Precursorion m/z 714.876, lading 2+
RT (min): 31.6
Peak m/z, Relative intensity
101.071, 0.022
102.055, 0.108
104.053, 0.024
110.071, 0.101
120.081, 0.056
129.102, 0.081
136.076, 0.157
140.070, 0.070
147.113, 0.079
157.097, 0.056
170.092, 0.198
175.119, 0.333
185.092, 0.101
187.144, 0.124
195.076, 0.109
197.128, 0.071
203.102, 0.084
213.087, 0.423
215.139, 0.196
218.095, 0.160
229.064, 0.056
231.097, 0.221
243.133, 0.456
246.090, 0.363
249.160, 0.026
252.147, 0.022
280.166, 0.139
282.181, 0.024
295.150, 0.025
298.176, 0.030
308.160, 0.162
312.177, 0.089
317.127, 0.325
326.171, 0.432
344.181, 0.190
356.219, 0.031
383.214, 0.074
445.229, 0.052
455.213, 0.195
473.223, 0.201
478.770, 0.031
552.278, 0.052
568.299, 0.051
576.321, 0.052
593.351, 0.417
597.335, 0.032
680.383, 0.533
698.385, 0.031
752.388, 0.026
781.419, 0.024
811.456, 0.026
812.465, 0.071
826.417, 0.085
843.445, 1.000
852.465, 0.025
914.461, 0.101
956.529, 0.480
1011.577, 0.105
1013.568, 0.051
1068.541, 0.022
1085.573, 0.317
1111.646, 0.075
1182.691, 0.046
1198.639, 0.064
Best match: ETLEIYSPLAHR
Confidence: 99%
Mods: none; Chemical formula: C64H101N17O20; Monoisotopic mass: 1427.7409 Da; Backbone bonds with an ion: 9 of 11; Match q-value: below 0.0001; Measured neutral mass: 1427.737 Da; Residues whose order the peaks leave open: E1-T2, P8-L9
Ion assignments: [(175.119, "y1"), (312.177, "y2"), (383.214, "y3"), (593.351, "y5"), (680.383, "y6"), (843.445, "y7"), (956.529, "y8"), (478.770, "y8^2"), (1085.573, "y9"), (231.097, "b2"), (344.181, "b3"), (473.223, "b4"), (295.150, "y2-NH3"), (576.321, "y5-NH3"), (826.417, "y7-NH3"), (1068.541, "y9-NH3"), (213.087, "b2-H2O"), (326.171, "b3-H2O"), (455.213, "b4-H2O"), (568.299, "b5-H2O"), (102.055, "a1"), (203.102, "a2"), (445.229, "a4"), (157.097, "SP-CO internal"), (185.092, "SP internal"), (187.144, "TL-CO internal"), (197.128, "TL-H2O internal"), (215.139, "TL internal"), (243.133, "LE internal"), (280.166, "SPL-H2O internal"), (282.181, "PLA internal"), (298.176, "SPL internal"), (356.219, "LEI internal"), (110.071, "imm. H"), (136.076, "imm. Y")]

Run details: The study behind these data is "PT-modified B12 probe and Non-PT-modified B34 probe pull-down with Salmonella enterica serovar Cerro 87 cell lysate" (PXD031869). Organism(s): Salmonella enterica subsp. enterica serovar Cerro. Experimental condition: strain: Cerro 87; material: cell lysate pull-down; medium: LB; treatment: PT-modified DNA probe B12 pull-down. Cleaved with trypsin. Data acquired on Q Exactive.